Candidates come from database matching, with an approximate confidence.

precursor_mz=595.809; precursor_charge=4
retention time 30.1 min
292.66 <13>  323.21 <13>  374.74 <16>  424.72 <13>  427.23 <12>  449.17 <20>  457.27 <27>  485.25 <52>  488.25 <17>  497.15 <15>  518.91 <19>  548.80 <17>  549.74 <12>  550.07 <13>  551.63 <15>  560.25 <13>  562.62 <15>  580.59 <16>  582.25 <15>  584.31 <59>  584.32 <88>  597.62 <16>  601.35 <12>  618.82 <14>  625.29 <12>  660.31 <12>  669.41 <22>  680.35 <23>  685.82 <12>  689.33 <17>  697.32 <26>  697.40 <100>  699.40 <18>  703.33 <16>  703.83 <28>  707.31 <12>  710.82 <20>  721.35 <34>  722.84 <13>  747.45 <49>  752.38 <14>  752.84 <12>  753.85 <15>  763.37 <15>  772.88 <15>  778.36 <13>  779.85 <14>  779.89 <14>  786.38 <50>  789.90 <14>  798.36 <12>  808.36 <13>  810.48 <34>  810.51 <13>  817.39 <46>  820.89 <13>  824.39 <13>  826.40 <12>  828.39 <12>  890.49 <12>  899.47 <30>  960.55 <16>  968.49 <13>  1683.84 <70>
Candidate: QRAEVIIENC(+57.02)AHPDYRPALK (prob. 90%)
Mods: carbamidomethylation on C10
Intensity explained: 36%
Bonds covered: 7 of 19
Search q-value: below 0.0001
Organism: Caulobacter vibrioides
Peak identities:
* 697.40 = b6+
* 584.32 = b5+
* 1683.84 = y14+
* 485.25 = b4+
* 747.45 = y6+
* 817.39 = b14++
* 721.35 = y12++
* 810.48 = b7+
* 548.80 = y9++
* 292.66 = b5++

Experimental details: The sample originates from Caulobacter vibrioides NA1000. Experimental condition: strain: NA1000; material: whole cells. The digestion used trypsin. Mass spectrometer: timsTOF Pro.